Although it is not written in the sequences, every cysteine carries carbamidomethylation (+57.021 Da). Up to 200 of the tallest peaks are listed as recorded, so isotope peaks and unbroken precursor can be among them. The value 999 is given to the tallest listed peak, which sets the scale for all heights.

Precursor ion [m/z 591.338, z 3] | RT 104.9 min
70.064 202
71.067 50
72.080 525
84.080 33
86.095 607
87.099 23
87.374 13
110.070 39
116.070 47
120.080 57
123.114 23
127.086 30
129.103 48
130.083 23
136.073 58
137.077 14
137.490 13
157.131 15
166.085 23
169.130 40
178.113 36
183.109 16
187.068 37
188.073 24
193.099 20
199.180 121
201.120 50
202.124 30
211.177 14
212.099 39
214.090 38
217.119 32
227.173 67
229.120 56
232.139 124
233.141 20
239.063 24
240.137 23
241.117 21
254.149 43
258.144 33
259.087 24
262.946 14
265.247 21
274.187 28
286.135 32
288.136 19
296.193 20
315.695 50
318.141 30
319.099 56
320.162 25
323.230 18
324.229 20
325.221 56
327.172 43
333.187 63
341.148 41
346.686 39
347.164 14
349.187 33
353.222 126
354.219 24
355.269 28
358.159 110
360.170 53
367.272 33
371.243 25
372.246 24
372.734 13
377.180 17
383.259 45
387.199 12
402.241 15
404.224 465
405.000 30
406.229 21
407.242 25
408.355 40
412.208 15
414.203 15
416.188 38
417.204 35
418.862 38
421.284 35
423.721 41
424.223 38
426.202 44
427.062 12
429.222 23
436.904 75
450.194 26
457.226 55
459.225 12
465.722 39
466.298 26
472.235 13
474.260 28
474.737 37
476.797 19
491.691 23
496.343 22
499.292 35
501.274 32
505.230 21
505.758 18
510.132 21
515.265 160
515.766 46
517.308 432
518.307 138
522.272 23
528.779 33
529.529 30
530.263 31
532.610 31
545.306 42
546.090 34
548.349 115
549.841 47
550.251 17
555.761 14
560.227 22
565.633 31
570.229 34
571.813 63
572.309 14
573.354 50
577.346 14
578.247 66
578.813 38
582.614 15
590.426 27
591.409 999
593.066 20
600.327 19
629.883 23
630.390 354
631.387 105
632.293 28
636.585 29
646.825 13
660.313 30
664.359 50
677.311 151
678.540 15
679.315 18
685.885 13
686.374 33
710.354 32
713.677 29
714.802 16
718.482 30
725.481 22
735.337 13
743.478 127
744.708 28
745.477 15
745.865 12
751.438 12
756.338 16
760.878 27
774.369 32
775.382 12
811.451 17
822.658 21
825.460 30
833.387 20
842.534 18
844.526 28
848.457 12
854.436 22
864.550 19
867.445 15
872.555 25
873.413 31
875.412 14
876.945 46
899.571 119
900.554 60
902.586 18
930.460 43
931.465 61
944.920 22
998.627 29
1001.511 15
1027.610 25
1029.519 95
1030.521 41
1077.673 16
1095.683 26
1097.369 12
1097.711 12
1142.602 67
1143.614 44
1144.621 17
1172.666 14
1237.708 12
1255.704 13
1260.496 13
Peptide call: VEEVGYPVGVLLLATGR
Estimated confidence: very high
PTMs: none | Formula: C81H134N20O24 | Monoisotopic mass: 1770.9880 Da | Share of listed intensity explained: 45% | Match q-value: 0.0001 | Source protein: Uncharacterized protein (HFX_2180, I3R6K9) | Residues the ladder does not order: V1-E2, G16-R17
Peak identities:
- immonium P, 70.06
- immonium V, 72.08
- immonium L/I, 86.10
- immonium L/I isotope, 87.10
- immonium Y, 136.07
- immonium Y isotope, 137.08
- LL-CO internal, 199.18
- a2+, 201.12
- LL internal, 227.17
- b2+, 229.12
- y2+, 232.14
- y2+ isotope, 233.14
- PVG internal, 254.15
- y6++, 315.70
- GYP internal, 318.14
- y3+, 333.19
- b3+, 358.16
- y4-NH3+, 387.20
- y4+, 404.22
- b4+, 457.23
- PVGVL internal, 466.30
- y5-H2O+, 499.29
- y5+, 517.31
- y5+ isotope, 518.31
- y11++, 548.35
- y12++, 629.88
- y6+, 630.39
- b6+, 677.31
- y7+, 743.48
- b7+, 774.37
- y8+, 842.53
- y9+, 899.57
- b9+, 930.46
- y10+, 998.63
- b10+, 1029.52
- b10+ isotope, 1030.52
- y11-H2O+, 1077.67
- y11+, 1095.68
- b11+, 1142.60
- b11+ isotope, 1143.61
- b11+ 2nd isotope, 1144.62
- b12+, 1255.70

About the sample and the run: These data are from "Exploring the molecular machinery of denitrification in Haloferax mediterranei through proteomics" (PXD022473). In terms of species, the sample is from Haloferax mediterranei ATCC 33500. Digested with trypsin. Fragmentation method: CID.